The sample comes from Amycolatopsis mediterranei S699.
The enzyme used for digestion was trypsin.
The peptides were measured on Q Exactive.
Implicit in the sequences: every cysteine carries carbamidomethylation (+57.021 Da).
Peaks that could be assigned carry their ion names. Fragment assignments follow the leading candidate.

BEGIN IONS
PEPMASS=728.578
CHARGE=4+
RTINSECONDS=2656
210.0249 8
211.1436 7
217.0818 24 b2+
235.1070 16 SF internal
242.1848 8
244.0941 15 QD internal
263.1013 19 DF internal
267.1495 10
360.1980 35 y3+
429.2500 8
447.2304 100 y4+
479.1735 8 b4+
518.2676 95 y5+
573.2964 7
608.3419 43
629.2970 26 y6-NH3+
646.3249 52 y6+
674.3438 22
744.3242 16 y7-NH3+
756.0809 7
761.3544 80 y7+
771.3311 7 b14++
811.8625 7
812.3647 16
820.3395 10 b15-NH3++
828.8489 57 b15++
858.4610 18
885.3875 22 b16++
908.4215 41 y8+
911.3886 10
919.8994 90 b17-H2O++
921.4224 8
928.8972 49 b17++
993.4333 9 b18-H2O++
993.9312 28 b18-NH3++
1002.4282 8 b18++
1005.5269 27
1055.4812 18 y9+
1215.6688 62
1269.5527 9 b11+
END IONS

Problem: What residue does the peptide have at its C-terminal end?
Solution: Arginine, written R.

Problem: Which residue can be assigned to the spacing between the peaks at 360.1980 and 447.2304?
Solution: The gap amounts to 87.0324; the matching residue is serine (S) at residue mass 87.0320.

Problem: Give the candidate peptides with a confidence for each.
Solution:
* TDFDLTTHSNHSGQDLSFFDQASGQR [near certain, 99%]